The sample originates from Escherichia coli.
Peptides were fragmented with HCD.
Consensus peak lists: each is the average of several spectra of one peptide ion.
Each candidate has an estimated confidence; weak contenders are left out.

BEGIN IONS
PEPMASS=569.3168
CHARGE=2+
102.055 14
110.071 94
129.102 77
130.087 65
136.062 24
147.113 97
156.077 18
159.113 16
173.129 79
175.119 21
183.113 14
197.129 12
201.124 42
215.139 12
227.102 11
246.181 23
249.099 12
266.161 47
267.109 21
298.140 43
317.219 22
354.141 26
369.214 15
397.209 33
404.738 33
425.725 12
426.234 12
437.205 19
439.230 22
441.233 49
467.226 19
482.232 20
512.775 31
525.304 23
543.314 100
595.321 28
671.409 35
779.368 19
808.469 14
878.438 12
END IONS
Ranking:
- ISEHKPEAVK	near certain
Molecular formula: C50H84N14O16; Theoretical neutral mass: 1136.6190 Da; Bonds covered: 8 of 9; Protein's organism: Escherichia coli
Fragment annotation:
y1 147.113
y2 246.181
y3 317.219
y5 543.314
y6 671.409
y7 808.469
y7++ 404.738
y9++ 512.775
b2 201.124
b4 467.226
b5 595.321
y1-H2O 129.102
y1-NH3 130.087
y5-H2O 525.304
b2-H2O 183.113
a2 173.129
a4 439.230
int. PE 227.102
int. EH-H2O 249.099
int. HK 266.161
int. EH 267.109
int. PEA 298.140
int. SEH 354.141
int. PEAV 397.209
int. KPEA 426.234
int. SEHK 482.232
immonium E 102.055
immonium H 110.071